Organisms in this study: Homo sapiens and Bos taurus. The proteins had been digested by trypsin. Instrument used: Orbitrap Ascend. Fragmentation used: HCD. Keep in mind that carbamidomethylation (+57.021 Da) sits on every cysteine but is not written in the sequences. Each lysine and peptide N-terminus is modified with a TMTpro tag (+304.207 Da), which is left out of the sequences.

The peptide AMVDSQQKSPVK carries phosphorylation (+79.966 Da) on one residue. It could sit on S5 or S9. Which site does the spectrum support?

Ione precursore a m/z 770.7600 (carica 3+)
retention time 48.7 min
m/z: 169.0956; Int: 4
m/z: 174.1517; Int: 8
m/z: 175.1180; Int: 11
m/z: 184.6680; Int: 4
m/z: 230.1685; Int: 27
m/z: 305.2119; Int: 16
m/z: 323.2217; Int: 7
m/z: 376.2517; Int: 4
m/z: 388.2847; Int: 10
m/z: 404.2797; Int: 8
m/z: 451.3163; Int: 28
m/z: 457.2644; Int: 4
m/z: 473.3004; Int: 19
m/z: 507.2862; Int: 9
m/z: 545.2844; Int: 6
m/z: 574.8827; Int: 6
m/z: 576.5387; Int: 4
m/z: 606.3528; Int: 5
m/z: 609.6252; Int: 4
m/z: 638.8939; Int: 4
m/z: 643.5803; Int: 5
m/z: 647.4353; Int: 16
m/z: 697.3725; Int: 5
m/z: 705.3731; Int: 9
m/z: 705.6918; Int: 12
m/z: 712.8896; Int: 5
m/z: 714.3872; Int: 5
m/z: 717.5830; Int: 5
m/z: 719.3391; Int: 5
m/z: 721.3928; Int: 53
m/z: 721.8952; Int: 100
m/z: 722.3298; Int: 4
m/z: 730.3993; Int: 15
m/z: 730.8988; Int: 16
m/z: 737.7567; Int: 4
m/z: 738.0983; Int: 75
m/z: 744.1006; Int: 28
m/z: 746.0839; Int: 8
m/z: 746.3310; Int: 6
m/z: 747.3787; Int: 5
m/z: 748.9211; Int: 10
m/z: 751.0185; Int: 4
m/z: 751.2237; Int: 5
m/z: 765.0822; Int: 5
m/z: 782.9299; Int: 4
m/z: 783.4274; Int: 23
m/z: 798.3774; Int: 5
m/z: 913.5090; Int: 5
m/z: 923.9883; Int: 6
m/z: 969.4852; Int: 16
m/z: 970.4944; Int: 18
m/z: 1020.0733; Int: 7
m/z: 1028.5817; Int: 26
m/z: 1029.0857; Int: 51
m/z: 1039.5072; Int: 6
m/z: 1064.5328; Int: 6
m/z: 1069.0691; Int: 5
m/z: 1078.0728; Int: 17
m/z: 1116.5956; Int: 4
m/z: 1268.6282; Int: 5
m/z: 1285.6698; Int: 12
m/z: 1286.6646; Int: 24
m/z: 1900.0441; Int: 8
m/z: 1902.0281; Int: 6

The ion evidence from b8^2 at 748.9211 and b7 at 1064.5328 matches a modified S9 and not a modification on S5. Position of the modification: S9. Written out: AMVDSQQKS[Phospho]PVK.

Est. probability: 0.99
Ion assignments: 451.3163 is y1 | 647.4353 is y3 | 376.2517 is b1 | 507.2862 is b2 | 606.3528 is b3 | 721.3928 is b4 | 1064.5328 is b7 | 748.9211 is b8^2 | 574.8827 is y5-H3PO4^2 | 783.4274 is b9-H3PO4^2 | 738.0983 is parent-H3PO4^3 | 765.0822 is parent-NH3^3 | 305.2119 is intact tag